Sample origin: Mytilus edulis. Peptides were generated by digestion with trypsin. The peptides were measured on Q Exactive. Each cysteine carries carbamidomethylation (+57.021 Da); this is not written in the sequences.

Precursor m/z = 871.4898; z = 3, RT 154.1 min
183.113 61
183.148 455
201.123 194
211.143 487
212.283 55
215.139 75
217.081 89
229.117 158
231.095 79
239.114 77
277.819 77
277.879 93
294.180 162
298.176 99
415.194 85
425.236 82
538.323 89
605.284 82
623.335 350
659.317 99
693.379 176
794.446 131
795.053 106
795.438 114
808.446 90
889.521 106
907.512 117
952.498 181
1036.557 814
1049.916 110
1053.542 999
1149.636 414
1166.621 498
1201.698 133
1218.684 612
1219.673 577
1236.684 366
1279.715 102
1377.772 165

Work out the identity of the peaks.
y2 +FK 294.180 | y5 +TEV 623.335 | y8 +DTI 952.498 | y9 +T 1053.542 | y10 +I 1166.621 | y11 +L 1279.715 | b2 +DL 229.117 | b7 794.446 | b8 +L 907.512 | b9 +E 1036.557 | b10 +L 1149.636 | b11 +S 1236.684 | b4-H2O 425.236 | b5-H2O 538.323 | b8-H2O 889.521 | b11-H2O 1218.684 | a2 201.123 | int. PL-CO 183.148 | int. PL 211.143 | int. LT 215.139 | int. TD 217.081 | int. TE 231.095 | int. HT 239.114 | int. LSP 298.176

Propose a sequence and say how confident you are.
DLLTLHTLELSPLITDTITEVFK [almost certain]

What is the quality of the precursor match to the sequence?
We calculate m/z 871.4860, so the error is +4.4 ppm.

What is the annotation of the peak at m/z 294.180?
m/z 294.180 is identified as y2, representing the last 2 residues (FK), charge 1+.

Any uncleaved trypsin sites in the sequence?
No site was missed.

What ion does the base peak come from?
m/z 1053.542 is due to y9, that is, the last 9 residues (TDTITEVFK), charge 1+.